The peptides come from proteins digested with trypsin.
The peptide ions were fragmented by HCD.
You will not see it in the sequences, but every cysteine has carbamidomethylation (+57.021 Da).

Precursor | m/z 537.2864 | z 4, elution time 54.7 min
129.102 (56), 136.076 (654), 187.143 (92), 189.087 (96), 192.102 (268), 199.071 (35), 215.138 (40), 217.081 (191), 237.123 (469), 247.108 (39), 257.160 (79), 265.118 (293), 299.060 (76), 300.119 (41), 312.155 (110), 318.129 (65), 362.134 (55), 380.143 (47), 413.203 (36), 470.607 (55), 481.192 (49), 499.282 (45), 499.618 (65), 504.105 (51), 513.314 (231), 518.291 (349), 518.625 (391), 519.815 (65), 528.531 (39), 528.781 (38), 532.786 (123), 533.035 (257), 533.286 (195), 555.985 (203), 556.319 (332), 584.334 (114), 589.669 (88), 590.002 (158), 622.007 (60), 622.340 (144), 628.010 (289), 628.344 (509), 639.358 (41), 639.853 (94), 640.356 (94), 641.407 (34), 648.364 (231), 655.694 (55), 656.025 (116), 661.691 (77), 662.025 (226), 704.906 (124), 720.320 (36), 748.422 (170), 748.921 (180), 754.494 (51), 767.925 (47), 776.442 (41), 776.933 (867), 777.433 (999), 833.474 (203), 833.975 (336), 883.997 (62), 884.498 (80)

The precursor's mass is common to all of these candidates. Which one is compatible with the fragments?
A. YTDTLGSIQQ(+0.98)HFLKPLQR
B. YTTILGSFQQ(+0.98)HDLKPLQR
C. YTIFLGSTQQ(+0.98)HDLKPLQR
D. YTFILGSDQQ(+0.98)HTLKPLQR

A
Matches (b and y ions) = 21 for A, 7 for B, 7 for C and 7 for D.

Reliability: probable
Could also be: YTDTLGSIQ(+0.98)QHFLKPLQR - unlikely
Ion assignments for the first candidate: y13++ isotope at 777.433, y13++ at 776.933, immonium Y at 136.076, y16+++ isotope at 628.344, a2 at 237.123, y13+++ isotope at 518.625, y13+++ at 518.291, y14++ isotope at 833.975, y14+++ isotope at 556.319, b2 at 265.118, y16+++ at 628.010, parent-NH3++++ at 533.035, y4 at 513.314, y10++ at 648.364, y14+++ at 555.985, y14++ at 833.474, parent-NH3++++ isotope at 533.286, int. TD at 217.081, y12++ isotope at 748.921, y12++ at 748.422, y15+++ isotope at 590.002, y11++ at 704.906, parent-H2O++++ at 532.786, y9++ at 584.334, int. TD-CO at 189.087, y10-NH3++ isotope at 640.356, y10-NH3++ at 639.853, int. TL-CO at 187.143, y15+++ at 589.669, y15++ isotope at 884.498, y4++ at 257.160, y17+++ at 661.691, int. TDT at 318.129, y8++ at 519.815, y12+++ isotope at 499.618, y15++ at 883.997, b3-H2O at 362.134, y6 at 754.494, b4 at 481.192, y13-H2O++ at 767.925, b3 at 380.143, y12+++ at 499.282, int. TDT-H2O at 300.119, int. TL at 215.138, b2-H2O at 247.108, b7-H2O at 720.320, int. TD-H2O at 199.071, y5 at 641.407